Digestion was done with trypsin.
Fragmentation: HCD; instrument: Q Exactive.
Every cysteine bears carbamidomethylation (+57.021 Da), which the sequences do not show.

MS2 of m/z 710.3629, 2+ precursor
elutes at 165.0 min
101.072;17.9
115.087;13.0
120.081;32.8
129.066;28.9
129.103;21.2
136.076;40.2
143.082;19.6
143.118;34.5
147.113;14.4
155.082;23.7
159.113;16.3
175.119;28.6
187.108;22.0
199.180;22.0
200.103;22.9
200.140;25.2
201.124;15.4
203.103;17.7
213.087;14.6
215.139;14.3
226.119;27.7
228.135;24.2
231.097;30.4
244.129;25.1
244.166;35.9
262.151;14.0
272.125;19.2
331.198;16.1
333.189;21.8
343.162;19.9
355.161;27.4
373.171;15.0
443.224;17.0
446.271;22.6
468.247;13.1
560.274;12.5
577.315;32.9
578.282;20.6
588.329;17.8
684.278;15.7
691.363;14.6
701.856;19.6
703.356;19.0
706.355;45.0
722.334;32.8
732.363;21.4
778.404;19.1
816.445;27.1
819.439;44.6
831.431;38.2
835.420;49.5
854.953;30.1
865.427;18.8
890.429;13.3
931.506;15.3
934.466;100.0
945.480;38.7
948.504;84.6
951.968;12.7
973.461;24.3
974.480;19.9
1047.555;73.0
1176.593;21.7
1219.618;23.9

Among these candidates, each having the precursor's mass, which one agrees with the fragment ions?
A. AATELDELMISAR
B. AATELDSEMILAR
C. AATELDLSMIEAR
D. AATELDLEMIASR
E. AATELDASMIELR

AATELDLEMIASR, labeled D.

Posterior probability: 99%
Labelled peaks: 115.087: a2; 143.082: b2; 175.119: y1; 226.119: b3-H2O; 244.129: b3; 262.151: y2; 333.189: y3; 355.161: b4-H2O; 373.171: b4; 446.271: y4; 468.247: b5-H2O; 577.315: y5; 706.355: y6; 819.439: y7; 934.466: y8; 1047.555: y9; 1176.593: y10